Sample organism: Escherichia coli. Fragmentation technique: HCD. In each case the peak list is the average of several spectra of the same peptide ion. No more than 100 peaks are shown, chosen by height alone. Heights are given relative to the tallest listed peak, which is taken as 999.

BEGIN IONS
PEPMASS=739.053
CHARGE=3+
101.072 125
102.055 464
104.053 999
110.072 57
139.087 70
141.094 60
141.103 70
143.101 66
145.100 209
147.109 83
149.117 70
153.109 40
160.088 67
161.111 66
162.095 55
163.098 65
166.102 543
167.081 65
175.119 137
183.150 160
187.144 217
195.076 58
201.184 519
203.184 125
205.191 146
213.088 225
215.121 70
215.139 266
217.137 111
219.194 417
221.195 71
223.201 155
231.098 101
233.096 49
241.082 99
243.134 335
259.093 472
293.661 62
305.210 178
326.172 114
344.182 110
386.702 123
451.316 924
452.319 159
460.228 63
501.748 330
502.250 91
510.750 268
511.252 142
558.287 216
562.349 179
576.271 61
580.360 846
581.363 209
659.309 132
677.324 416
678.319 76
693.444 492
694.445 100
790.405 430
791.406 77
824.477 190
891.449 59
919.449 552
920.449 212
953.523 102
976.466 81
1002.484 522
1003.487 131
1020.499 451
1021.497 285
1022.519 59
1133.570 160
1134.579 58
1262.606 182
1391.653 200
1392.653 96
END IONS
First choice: (itraq8)-E(pyro)C(cam)TLETLEEMLEK(itraq8) [99%]
Monoisotopic mass: 2214.1373 Da | Explained intensity: 68% | Order taken from the database: E1-C2
Interpreted peaks: 102.055 [Imm-E] | 104.053 [Imm-M] | 187.144 [internal TL-CO] | 213.088 [internal ET-H2O] | 215.139 [internal TL] | 231.098 [internal ET] | 241.082 [internal EE-H2O] | 243.134 [internal LE] | 259.093 [internal EE] | 305.210 [intact tag] | 326.172 [internal TLE-H2O] | 344.182 [internal TLE] | 451.316 [y1] | 452.319 [y1 M+1] | 562.349 [y2-H2O] | 576.271 [b2] | 580.360 [y2] | 581.363 [y2 M+1] | 659.309 [b3-H2O] | 677.324 [b3] | 678.319 [b3 M+1] | 693.444 [y3] | 694.445 [y3 M+1] | 790.405 [b4] | 791.406 [b4 M+1] | 824.477 [y4] | 891.449 [y12-H2O^2] | 919.449 [b5] | 920.449 [b5 M+1] | 953.523 [y5] | 1002.484 [b6-H2O] | 1003.487 [b6-H2O M+1] | 1020.499 [b6] | 1021.497 [b6 M+1] | 1133.570 [b7] | 1134.579 [b7 M+1] | 1262.606 [b8] | 1391.653 [b9] | 1392.653 [b9 M+1]